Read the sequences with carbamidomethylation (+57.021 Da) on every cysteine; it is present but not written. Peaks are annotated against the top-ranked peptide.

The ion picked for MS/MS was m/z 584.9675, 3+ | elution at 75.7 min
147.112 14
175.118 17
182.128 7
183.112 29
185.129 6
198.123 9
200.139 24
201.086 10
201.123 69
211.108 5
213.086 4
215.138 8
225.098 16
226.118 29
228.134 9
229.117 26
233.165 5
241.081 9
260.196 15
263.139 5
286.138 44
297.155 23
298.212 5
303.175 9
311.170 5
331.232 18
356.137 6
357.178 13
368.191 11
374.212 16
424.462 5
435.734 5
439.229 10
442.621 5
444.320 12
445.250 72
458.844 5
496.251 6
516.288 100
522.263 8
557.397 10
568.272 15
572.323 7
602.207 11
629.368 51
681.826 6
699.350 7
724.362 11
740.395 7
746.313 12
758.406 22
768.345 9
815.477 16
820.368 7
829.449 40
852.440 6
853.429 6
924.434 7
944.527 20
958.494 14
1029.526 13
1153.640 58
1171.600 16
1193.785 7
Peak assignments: 175.12 = y1, 185.13 = LA internal, 198.12 = PQ-CO internal, 201.09 = AE internal, 201.12 = a2, 211.11 = b2-H2O, 226.12 = PQ internal, 229.12 = b2, 286.14 = b3, 297.16 = APQ internal, 303.18 = y2, 357.18 = b4, 368.19 = APQA internal, 374.21 = y3, 439.23 = PQAAA internal, 445.25 = y4, 516.29 = y5, 568.27 = PQAAAE internal, 629.37 = y6, 724.36 = b8, 740.40 = y7-H2O, 758.41 = y7, 829.45 = y8, 924.43 = b10, 958.49 = y9, 1029.53 = y10, 1171.60 = y12
Candidate sequences:
* DLGAPQAAAEAELAAAQR | very strong
Mods: none | Formula: C73H121N23O27 | Precursor error: +0.3 ppm | Share of listed intensity explained: 62% | Bonds covered: 14 of 17 | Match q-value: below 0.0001 | Stretches of unproven order: D1-L2, P5-Q6

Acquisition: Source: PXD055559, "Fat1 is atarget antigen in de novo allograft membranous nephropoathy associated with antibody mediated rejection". Sample species: Homo sapiens. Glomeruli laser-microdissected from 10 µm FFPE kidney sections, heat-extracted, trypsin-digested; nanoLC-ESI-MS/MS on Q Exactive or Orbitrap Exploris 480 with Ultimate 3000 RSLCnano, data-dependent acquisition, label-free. The sample: material: kidney allograft glomeruli (laser-microdissected, FFPE). The protease used was trypsin.